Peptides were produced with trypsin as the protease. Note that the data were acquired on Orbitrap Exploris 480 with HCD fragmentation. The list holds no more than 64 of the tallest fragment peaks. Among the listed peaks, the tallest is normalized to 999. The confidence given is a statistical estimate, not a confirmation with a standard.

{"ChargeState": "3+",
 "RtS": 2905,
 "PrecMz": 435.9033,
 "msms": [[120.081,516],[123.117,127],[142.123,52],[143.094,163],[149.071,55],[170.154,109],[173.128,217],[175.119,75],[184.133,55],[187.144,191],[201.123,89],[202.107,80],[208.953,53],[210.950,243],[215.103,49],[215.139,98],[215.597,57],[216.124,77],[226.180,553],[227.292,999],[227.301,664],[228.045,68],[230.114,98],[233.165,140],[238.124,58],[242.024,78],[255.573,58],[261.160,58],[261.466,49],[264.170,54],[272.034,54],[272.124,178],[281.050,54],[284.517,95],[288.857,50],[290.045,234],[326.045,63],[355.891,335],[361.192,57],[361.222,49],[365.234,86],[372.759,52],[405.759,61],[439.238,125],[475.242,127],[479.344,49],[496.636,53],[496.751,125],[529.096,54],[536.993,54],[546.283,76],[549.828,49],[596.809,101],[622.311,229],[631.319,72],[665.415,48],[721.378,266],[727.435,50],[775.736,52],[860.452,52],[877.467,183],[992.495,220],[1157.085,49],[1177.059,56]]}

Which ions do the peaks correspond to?
imm(F) 120.08
y1 175.12
a2 187.14
b2 215.14
y3(2+) 238.12
int(VDG) 272.12
y5(2+) 361.19
y7(2+) 439.24
y3 475.24
y8(2+) 496.75
y9(2+) 546.28
y10(2+) 596.81
y4 622.31
y5 721.38
y7 877.47
y8 992.50

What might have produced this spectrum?
1) LTVDGVVFHYR - 99%